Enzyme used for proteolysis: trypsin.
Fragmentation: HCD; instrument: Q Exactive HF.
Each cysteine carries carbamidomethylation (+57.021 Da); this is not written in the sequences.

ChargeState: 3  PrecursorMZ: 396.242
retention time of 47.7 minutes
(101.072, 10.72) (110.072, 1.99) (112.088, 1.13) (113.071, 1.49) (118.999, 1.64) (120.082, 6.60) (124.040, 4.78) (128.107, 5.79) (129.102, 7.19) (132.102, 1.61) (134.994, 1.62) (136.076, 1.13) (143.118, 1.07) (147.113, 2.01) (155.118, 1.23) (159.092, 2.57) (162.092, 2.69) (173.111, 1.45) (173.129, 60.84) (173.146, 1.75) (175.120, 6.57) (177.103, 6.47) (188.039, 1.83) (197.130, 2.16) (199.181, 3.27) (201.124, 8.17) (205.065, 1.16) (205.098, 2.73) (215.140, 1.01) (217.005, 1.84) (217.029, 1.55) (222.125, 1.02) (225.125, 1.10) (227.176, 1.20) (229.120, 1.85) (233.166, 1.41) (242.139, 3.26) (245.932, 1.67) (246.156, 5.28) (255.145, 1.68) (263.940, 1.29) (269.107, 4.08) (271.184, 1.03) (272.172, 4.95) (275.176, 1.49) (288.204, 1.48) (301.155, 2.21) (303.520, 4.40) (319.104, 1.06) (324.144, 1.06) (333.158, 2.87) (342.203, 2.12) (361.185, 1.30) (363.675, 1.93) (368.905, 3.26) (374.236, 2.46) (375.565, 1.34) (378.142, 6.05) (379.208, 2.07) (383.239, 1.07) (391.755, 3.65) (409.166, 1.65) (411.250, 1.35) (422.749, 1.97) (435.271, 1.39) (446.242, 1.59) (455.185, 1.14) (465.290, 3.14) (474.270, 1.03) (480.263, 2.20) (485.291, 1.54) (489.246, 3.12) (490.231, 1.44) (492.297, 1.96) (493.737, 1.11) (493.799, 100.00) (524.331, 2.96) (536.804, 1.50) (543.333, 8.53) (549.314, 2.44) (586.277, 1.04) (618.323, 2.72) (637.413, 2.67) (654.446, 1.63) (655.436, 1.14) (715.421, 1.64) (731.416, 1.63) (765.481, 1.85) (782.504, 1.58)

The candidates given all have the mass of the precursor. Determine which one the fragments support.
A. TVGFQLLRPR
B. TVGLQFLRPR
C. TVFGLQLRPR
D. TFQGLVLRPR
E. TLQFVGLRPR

A = TVGFQLLRPR.

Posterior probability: 0.99
Peak assignments: 493.799: y8 2+, 173.129: a2, 101.072: imm Q, 543.333: y9 2+, 201.124: b2, 120.082: imm F, 175.120: y1, 177.103: internal-GF-CO, 272.172: y2, 391.755: y6 2+, 465.290: y7 2+, 524.331: y4-NH3, 333.158: internal-GFQ, 205.098: internal-GF, 637.413: y5-NH3, 765.481: y6-NH3, 255.145: y2-NH3, 654.446: y5, 446.242: internal-GFQL, 782.504: y6, 485.291: y8-NH3 2+, 411.250: y3-NH3, 112.088: imm R-NH3, 383.239: y6-NH3 2+, 271.184: y4 2+
Likely interfering peptide: ILDLLKEDAR, charge 3, m/z 395.90; its peaks: 227.176: b2, 246.156: y2, 342.203: b3, 361.185: y3, 490.231: y4, 618.323: y5